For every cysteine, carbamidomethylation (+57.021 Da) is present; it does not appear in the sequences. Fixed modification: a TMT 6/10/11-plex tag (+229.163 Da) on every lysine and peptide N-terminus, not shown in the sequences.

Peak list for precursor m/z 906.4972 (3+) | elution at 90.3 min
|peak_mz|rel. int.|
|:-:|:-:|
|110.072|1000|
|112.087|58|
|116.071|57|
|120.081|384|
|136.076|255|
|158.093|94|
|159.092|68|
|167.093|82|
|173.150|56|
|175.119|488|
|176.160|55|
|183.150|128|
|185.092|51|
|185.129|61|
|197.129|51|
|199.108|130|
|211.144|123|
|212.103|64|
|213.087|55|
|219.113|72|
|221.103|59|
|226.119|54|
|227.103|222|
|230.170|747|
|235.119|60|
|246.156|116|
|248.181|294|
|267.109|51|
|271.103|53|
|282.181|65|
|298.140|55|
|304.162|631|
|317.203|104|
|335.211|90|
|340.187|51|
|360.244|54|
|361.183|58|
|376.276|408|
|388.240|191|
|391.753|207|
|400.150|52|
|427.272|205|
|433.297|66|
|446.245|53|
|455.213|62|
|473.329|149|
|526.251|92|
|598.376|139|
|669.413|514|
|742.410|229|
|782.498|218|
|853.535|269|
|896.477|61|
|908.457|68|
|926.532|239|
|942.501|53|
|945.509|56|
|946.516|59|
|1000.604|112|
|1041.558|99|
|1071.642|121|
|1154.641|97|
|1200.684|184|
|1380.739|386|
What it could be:
1. SAPLAIAFAEHPEIDAIPILDER, 0.99
Modifications: only the fixed ones | Elemental formula: C121[13C]4H198N29[15N]O37 | Calculated mass: 2716.4639 Da | Share of listed intensity explained: 72% | Backbone bonds with an ion: 16 of 22 | Organism: Synechococcus elongatus | Precursor neutral mass: 2716.470 Da | Order taken from the database: P3-L4, P12-E13, A16-I17, P18-D21
Peaks accounted for:
m/z 175.119: y1+
m/z 304.162: y2+
m/z 742.410: y6+
m/z 926.532: y8+
m/z 1041.558: y9+
m/z 1154.641: y10+
m/z 1380.739: y12+
m/z 317.203: b1+
m/z 388.240: b2+
m/z 598.376: b4+
m/z 669.413: b5+
m/z 782.498: b6+
m/z 853.535: b7+
m/z 1000.604: b8+
m/z 1071.642: b9+
m/z 1200.684: b10+
m/z 896.477: b15++
m/z 158.093: y1-NH3+
m/z 360.244: a2+
m/z 183.150: int. PL-CO
m/z 185.129: int. LA
m/z 199.108: int. PE-CO
m/z 211.144: int. PL
m/z 219.113: int. AF
m/z 227.103: int. PE
m/z 235.119: int. HP
m/z 267.109: int. EH
m/z 282.181: int. APL
m/z 340.187: int. PEI
m/z 455.213: int. PEID
m/z 526.251: int. PEIDA
m/z 110.072: immonium H
m/z 112.087: immonium R-NH3
m/z 120.081: immonium F
m/z 230.170: cleaved tag

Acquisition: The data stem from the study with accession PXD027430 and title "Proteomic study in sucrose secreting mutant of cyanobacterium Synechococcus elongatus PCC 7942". The sample was obtained from Synechococcus elongatus PCC 7942 = FACHB-805. Sample conditions: strain: PCC 7942. Protease used: trypsin. Spectrometer: Q Exactive HF.